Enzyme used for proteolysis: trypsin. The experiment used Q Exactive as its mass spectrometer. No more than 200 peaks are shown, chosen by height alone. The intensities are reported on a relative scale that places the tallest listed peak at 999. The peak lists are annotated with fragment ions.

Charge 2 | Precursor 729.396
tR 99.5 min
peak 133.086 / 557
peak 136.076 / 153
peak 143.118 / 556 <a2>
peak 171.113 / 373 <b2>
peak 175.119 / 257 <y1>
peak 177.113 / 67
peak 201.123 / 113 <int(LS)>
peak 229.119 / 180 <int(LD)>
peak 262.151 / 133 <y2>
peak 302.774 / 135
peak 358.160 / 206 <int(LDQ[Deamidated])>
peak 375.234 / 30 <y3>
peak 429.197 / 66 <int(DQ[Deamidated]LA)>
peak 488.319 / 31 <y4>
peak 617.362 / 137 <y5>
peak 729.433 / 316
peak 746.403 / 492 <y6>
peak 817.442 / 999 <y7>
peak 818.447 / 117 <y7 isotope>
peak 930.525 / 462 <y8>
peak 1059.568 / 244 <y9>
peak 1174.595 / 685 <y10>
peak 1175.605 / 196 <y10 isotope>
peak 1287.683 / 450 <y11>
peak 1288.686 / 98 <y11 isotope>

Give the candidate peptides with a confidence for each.
AVLDQ[Deamidated]LAEELLSR [0.99]

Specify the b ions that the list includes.
b2.